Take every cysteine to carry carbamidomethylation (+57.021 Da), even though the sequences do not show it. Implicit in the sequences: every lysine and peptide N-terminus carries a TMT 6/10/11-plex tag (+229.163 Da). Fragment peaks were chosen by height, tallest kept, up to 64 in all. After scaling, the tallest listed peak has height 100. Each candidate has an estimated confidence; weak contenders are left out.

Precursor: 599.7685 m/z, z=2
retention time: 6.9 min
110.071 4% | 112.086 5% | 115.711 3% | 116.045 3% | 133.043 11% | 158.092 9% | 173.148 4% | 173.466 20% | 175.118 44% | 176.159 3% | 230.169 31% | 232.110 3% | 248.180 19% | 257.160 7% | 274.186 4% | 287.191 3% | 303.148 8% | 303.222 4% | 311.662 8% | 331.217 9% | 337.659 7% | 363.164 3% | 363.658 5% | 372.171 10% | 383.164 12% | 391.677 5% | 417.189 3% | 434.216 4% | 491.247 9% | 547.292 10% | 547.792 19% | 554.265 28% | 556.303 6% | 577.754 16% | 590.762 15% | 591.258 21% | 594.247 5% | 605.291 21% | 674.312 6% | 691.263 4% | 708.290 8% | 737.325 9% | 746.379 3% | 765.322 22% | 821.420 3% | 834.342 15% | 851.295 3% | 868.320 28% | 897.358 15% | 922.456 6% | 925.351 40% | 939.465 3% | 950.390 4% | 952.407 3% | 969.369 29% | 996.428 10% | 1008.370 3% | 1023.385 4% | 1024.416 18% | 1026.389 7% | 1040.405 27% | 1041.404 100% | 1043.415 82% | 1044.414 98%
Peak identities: 175.118 -> y1 +R, 274.186 -> y2 +V, 434.216 -> y3 +C, 594.247 -> y4 +C, 708.290 -> y5 +N, 868.320 -> y6 +C, 331.217 -> b1 +T, 491.247 -> b2 +C, 605.291 -> b3 +N, 765.322 -> b4 +C, 925.351 -> b5 +C, 1024.416 -> b6 +V, 158.092 -> y1-NH3, 257.160 -> y2-NH3, 417.189 -> y3-NH3, 691.263 -> y5-NH3, 851.295 -> y6-NH3, 303.222 -> a1, 737.325 -> a4, 897.358 -> a5, 996.428 -> a6, 590.762 -> prec-H2O^2+, 591.258 -> prec-NH3^2+, 112.086 -> immonium R-NH3, 133.043 -> immonium C(cam), 230.169 -> cleaved tag
What it could be: {"TCNCCVR": "99%"}
Modifications: only the fixed ones
Mass error: -2.6 ppm
Protein: Zinc-binding domain-containing protein (CTHT_0062850, G0SE85)
Location: 336-342
Taxon: Chaetomium thermophilum
Measured neutral mass: 1197.522 Da
Order not shown by the fragments: none

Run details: The specimen is from Thermochaetoides thermophila. Enzyme used for proteolysis: trypsin. Tandem mass spectra were obtained on Q Exactive Plus by means of HCD fragmentation.